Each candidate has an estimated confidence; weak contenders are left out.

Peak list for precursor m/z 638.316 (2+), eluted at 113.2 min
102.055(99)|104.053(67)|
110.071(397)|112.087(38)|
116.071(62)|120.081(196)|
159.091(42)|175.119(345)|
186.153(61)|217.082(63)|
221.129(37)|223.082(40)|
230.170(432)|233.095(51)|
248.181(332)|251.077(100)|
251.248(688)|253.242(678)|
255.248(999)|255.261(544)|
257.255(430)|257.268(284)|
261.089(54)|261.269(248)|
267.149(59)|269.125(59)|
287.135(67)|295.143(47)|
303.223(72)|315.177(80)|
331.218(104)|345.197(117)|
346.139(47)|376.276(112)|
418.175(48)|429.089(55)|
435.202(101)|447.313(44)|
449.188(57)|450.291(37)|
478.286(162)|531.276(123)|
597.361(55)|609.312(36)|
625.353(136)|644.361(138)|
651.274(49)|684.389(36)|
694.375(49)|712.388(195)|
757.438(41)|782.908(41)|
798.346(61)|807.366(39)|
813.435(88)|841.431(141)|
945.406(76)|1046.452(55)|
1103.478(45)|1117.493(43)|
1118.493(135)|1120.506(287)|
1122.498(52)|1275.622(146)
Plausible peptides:
1) (+229.16)-TFFSEMER, 0.99
Modifications: a TMT 6/10/11-plex tag on the N-terminus
Calculated mass: 1274.6168 Da
Matched intensity: 29%
Cleavages seen: 6 of 7
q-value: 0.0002
Order not fixed by the main ion series: M6-E7
Assigned peaks:
whole tag: 230.17
y1: 175.12
Imm-F: 120.08
b4: 712.39
b2: 478.29
parent: 1275.62
b5: 841.43
b3: 625.35
b1: 331.22
y3: 435.20
Imm-E: 102.06
a5: 813.44
y7: 945.41
a1: 303.22
Imm-M: 104.05
y2-NH3: 287.14
y6: 798.35
a3: 597.36
b4-H2O: 694.38
y5: 651.27
y3-NH3: 418.18
Imm-R-NH3: 112.09
a2: 450.29
a4: 684.39

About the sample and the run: Sample organism: Cyprinodon variegatus. The proteins were cleaved with trypsin. Acquisition was done on LTQ Orbitrap Elite.